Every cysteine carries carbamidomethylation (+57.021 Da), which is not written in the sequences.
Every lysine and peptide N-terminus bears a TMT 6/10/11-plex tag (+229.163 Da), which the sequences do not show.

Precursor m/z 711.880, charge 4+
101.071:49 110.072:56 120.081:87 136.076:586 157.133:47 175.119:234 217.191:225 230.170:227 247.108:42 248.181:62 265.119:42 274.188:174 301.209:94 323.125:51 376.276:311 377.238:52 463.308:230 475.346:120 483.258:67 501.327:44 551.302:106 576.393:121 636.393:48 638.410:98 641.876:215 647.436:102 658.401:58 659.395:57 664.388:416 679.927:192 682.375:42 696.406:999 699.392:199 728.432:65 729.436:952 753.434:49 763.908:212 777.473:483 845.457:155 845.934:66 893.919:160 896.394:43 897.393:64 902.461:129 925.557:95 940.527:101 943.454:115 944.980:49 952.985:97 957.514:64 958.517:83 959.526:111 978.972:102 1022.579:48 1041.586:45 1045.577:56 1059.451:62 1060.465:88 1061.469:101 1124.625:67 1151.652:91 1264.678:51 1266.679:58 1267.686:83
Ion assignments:
m/z 376.276: y1
m/z 475.346: y2
m/z 638.410: y3
m/z 753.434: y4
m/z 641.876: y7²⁺
m/z 699.392: y8²⁺
m/z 763.908: y9²⁺
m/z 902.461: y11²⁺
m/z 952.985: y12²⁺
m/z 551.302: b3
m/z 664.388: b4
m/z 777.473: b5
m/z 940.527: b6
m/z 1041.586: b7
m/z 636.393: a4
m/z 136.076: immonium Y
m/z 230.170: whole tag
Peptide candidates:
* YGTLIYTNYEN(+0.98)GKDDYVK, 99%
Modifications: deamidation on N11
Formula: C122[13C]12H201N24[15N]3O40
Theoretical neutral mass: 2843.4838 Da
Matched intensity: 37%
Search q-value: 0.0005
Protein's organism: Rattus norvegicus
Order not fixed by the main ion series: Y1-T3, N8-Y9, G12-D14

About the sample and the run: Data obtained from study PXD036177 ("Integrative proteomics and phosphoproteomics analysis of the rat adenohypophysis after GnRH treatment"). Biological source: Rattus norvegicus. Conditions of this sample: material: adenohypophysis; multiplexed conditions: negative control and GnRH (gonadorelin) treated. Proteolytic enzyme: trypsin. Peptides were fragmented with HCD and the spectra were recorded on Q Exactive HF.